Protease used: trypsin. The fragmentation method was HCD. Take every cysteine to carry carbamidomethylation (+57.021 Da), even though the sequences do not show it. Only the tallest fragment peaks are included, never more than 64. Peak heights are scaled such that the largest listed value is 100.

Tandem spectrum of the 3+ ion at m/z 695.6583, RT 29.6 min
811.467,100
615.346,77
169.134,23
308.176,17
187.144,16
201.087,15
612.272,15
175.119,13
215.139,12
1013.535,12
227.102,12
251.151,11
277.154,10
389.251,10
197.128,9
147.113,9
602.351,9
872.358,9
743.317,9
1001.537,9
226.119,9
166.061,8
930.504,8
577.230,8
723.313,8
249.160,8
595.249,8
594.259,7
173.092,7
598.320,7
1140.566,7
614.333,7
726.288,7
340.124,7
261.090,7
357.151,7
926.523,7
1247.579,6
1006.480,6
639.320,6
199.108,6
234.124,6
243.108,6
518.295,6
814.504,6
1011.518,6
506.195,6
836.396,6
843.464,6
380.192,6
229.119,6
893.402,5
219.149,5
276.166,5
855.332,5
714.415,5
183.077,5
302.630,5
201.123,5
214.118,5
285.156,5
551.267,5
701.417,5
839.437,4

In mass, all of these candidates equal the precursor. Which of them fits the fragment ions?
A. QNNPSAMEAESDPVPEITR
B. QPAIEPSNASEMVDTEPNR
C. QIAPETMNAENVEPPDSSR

A. The counts of b and y ions that match are 14 for A, 2 for B and 2 for C.

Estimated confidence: 99%
Fragment ions:
175.12 y1
276.17 y2
389.25 y3
518.30 y4
615.35 y5
308.18 y5^2
714.42 y6
811.47 y7
1013.54 y9
243.11 b2
357.15 b3
612.27 b6
743.32 b7
872.36 b8
598.32 y5-NH3
340.12 b3-NH3
594.26 b6-H2O
595.25 b6-NH3
726.29 b7-NH3
855.33 b8-NH3
169.13 PV-CO internal
173.09 EA-CO internal
183.08 EA-H2O internal
187.14 IT-CO internal
197.13 PV internal
199.11 PE-CO internal
201.09 EA internal
215.14 IT internal
227.10 PE internal
261.09 ME internal